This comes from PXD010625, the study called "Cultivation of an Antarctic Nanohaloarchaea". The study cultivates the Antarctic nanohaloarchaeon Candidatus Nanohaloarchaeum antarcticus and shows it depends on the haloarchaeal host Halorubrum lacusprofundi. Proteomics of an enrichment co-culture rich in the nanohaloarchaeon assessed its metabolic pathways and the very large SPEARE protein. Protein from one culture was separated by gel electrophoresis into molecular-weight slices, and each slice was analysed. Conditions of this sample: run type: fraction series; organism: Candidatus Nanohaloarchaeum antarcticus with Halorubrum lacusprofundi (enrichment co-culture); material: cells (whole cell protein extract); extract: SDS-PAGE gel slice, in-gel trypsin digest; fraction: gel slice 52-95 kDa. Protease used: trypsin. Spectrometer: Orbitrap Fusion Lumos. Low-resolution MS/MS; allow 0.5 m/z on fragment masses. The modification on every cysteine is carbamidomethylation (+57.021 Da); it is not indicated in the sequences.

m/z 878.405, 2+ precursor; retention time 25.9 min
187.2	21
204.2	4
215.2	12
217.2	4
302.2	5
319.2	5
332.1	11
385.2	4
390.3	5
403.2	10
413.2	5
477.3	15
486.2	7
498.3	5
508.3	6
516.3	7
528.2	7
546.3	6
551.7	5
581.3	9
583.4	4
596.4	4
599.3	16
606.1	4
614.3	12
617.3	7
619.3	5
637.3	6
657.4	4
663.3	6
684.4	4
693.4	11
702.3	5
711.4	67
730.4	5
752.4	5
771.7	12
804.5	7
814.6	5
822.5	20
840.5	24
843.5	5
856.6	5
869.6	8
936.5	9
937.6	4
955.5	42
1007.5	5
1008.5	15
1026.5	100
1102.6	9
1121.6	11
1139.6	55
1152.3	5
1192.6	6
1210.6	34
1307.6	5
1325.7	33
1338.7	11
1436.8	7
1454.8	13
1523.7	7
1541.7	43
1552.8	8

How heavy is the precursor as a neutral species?
Take the m/z, subtract 1.00728, multiply what remains by 2, and you get 1754.795 Da.

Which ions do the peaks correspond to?
204.2 = y2 +GK, 319.2 = y3 +D, 390.3 = y4 +A, 477.3 = y5 +S, 614.3 = y6 +H, 711.4 = y7 +P, 840.5 = y8 +E, 955.5 = y9 +D, 1026.5 = y10 +A, 1139.6 = y11 +L, 1210.6 = y12 +A, 606.1 = y12^2, 1325.7 = y13 +D, 663.3 = y13^2, 1454.8 = y14 +E, 1541.7 = y15 +S, 771.7 = y15^2, 215.2 = b2 +TL, 546.3 = b5 +SED, 617.3 = b6 +A, 730.4 = b7 +L, 1552.8 = b15, 596.4 = y6-18, 693.4 = y7-18, 822.5 = y8-18, 1008.5 = y10-18, 1121.6 = y11-18, 1192.6 = y12-18, 1307.6 = y13-18, 1436.8 = y14-18, 1523.7 = y15-18, 413.2 = b4-18, 528.2 = b5-18, 599.3 = b6-18, 403.2 = a4, 1338.7 = a13, 187.2 = a2 or y2-17, 869.6 = precursor-18^2

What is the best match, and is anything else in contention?
TLSEDALADEPHSADGK (prob. 99%)

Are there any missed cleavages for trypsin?
There are none.

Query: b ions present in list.
b2, b5, b6, b7 and b15.

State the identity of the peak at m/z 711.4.
m/z 711.4 corresponds to y7, i.e. the last 7 residues (PHSADGK), charge 1+.

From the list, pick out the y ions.
y2, y3, y4, y5, y6, y7, y8, y9, y10, y11, y12, y13, y14 and y15.